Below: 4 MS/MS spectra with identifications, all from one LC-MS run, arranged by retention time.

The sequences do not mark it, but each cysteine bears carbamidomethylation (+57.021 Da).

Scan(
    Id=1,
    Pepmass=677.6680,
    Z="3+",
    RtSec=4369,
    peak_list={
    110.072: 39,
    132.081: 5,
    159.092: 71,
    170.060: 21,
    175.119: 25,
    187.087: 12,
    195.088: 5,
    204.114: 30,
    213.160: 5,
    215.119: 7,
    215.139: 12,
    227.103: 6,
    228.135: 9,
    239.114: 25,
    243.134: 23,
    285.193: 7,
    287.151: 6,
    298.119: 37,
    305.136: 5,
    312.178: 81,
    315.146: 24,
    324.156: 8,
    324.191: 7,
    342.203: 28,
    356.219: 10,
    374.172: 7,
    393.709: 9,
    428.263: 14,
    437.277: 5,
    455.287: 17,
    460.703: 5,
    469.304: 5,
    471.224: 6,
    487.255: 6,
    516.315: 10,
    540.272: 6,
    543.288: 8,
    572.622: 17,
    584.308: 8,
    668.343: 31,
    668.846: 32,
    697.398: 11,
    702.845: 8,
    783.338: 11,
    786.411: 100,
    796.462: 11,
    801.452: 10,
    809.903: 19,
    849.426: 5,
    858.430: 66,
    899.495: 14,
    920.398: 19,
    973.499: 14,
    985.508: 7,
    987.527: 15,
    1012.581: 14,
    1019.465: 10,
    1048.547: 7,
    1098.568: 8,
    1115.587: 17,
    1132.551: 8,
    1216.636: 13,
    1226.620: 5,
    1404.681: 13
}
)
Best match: WQPPEFLLVHDSGPDHR with an M+1 precursor
P(correct): 90%
PTMs: none; Bond coverage: 8 of 16; From protein: Protein SON (SON, P18583); Position in protein: 2385-2401
Peak labels: 312.178: y2 | 159.092: imm W | 858.430: y15^2+ | 110.072: imm H | 298.119: b2-17 | 175.119: y1 | 315.146: b2 | 920.398: y8 | 809.903: y14^2+ | 572.622: y15^3+ | 697.398: int(PPEFLL) | 783.338: y7 | 1019.465: y9 | 1132.551: y10 | 584.308: int(PPEFL) | 324.156: int(PPE) | 374.172: int(PEF) | 471.224: int(PPEF) | 487.255: int(PEFL) | 287.151: a2 | 540.272: y14^3+ | 460.703: y8^2+ | 849.426: y15-18^2+

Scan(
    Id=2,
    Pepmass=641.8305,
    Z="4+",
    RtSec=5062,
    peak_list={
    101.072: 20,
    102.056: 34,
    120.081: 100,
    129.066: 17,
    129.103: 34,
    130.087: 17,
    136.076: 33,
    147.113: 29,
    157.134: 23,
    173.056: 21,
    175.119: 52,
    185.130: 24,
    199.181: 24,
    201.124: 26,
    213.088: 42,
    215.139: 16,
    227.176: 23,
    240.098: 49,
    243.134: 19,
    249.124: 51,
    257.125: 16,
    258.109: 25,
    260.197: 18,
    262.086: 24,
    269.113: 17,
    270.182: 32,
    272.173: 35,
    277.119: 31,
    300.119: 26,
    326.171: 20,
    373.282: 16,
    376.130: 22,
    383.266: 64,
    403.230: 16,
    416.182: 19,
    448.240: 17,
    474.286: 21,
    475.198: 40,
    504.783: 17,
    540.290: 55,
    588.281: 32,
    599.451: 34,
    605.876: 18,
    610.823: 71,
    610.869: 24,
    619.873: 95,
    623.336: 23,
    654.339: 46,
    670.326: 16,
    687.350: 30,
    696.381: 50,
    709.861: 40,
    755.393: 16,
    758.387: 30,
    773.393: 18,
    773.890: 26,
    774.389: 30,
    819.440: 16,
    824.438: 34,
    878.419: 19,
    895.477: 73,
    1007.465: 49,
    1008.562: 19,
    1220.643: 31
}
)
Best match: TCNVLVALEQQSPDIAQGVHLDR with an M+1 precursor
P(correct): 90%
PTMs: only the fixed ones; Bond coverage: 15 of 22; From protein: S-adenosylmethionine synthase isoform type-2 (MAT2A, P31153); Position in protein: 103-125
Peak labels: 895.477: y8 | 610.823: y11^2+ | 383.266: int(VLVA) | 540.290: y4 | 175.119: y1 | 696.381: y6 | 654.339: y12^2+ | 475.198: b4 | 709.861: y13-17^2+ | 102.056: imm E | 824.438: y7 | 588.281: b5 | 1220.643: y11 | 758.387: b7 | 774.389: y14-17^2+ isotope | 687.350: b6 | 300.119: int(SPD) | 773.890: y14-17^2+ | 262.086: b2 | 376.130: b3 | 101.072: imm Q | 326.171: int(PDI) | 1008.562: y9 | 773.393: y14-18^2+ | 448.240: y8^2+ | 504.783: y9^2+ | 403.230: y3 | 257.125: int(AQG) | 670.326: b6-17

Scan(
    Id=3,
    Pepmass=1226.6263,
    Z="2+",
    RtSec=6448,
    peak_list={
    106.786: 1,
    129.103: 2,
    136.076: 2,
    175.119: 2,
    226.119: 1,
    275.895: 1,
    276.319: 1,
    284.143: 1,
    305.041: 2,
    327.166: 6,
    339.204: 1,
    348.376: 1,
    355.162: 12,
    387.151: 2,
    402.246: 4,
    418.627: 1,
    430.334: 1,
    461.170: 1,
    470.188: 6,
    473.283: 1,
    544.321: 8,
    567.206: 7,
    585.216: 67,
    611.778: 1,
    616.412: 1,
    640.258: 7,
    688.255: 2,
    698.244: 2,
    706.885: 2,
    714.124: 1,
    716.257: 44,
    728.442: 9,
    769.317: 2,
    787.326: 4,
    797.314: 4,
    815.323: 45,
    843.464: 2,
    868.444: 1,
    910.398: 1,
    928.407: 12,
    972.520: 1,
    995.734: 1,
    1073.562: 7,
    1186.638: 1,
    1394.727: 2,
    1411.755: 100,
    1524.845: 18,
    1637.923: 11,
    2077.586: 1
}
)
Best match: (pyro)-QSGVDDMVLLPQITEDAIAANLR
P(correct): 99%
PTMs: cyclisation to pyroglutamate on the N-terminus; Bond coverage: 16 of 22; From protein: Unconventional myosin-If (MYO1F, O00160); Position in protein: 16-38
Peak labels: 1411.755: y13 | 585.216: b6 | 815.323: b8 | 716.257: b7 | 1524.845: y14 | 928.407: b9 | 355.162: b4 | 1637.923: y15 | 728.442: y7 | 544.321: y5 | 567.206: b6-18 | 1073.562: y10 | 470.188: b5 | 327.166: a4 | 402.246: y3 | 787.326: a8 | 797.314: b8-18 | 698.244: b7-18 | 1394.727: y13-17 | 387.151: int(GVDD) | 843.464: y8 | 175.119: y1 | 226.119: int(PQ) | 339.204: int(LPQ) | 473.283: y4 | 1186.638: y11 | 910.398: b9-18 | 461.170: int(VDDM) | 972.520: y9

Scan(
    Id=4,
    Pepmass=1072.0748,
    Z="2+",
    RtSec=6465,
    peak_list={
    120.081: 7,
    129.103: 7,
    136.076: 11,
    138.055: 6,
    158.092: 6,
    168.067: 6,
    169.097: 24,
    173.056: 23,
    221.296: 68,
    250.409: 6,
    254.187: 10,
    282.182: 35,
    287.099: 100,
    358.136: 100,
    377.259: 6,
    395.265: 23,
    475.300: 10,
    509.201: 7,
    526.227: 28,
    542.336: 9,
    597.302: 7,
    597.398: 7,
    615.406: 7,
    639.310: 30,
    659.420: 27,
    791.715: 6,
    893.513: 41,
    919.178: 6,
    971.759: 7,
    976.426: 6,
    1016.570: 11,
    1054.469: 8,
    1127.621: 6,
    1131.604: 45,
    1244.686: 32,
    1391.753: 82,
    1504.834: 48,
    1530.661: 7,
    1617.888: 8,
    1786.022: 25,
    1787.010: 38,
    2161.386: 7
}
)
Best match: (carb)-ENAPAIIFIDEIDAIATKR
P(correct): 99%
PTMs: carbamylation on the N-terminus; Bond coverage: 11 of 18; From protein: 26S proteasome regulatory subunit 6B (PSMC4, P43686); Position in protein: 256-274
Peak labels: 358.136: b3 | 287.099: b2 | 1391.753: y12 | 1504.834: y13 | 1131.604: y10 | 893.513: y16^2+ | 282.182: int(PAI) | 1244.686: y11 | 639.310: b6 | 526.227: b5 | 659.420: y6 | 1786.022: y16 | 169.097: int(AP) | 173.056: b1 | 395.265: int(PAII) | 1016.570: y9 | 475.300: y4 | 542.336: int(PAIIF) | 509.201: b5-17 | 120.081: imm F | 158.092: y1-17

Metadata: Sample species: Homo sapiens. Sample details: material: kidney tissue; method: LC-MS/MS, Q Exactive HF. Digestion was done with trypsin. Method used for fragmentation: HCD.